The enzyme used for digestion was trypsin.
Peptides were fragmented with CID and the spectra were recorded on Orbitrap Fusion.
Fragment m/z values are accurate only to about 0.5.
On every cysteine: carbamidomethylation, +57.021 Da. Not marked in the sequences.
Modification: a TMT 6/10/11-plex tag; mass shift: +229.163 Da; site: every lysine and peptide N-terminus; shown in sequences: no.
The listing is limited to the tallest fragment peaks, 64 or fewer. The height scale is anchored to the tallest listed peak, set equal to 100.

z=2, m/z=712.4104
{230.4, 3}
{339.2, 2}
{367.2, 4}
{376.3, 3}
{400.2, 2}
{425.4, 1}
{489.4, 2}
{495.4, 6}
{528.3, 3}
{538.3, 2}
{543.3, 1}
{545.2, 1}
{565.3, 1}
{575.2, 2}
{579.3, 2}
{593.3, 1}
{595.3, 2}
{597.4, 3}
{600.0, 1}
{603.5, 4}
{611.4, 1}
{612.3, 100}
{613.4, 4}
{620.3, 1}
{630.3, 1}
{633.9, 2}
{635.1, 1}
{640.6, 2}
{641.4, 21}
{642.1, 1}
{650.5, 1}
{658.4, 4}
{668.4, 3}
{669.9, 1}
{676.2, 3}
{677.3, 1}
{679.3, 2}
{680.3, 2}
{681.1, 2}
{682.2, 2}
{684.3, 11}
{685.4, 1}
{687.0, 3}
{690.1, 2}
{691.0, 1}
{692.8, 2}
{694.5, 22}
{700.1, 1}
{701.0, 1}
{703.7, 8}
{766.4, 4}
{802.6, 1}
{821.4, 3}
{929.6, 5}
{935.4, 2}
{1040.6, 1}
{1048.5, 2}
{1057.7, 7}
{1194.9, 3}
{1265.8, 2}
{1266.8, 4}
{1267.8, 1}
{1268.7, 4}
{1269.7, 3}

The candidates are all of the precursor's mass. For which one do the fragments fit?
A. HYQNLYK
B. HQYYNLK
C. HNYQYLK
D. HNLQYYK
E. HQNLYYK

B; HQYYNLK. For the b and y ions, the match counts are 6 for A, 12 for B, 6 for C, 4 for D and 6 for E.

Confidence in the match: 0.99
Marked peaks: 376.3: y1 | 489.4: y2 | 603.5: y3 | 766.4: y4 | 929.6: y5 | 1057.7: y6 | 367.2: b1 | 495.4: b2 | 658.4: b3 | 821.4: b4 | 935.4: b5 | 1048.5: b6 | 641.4: b3-NH3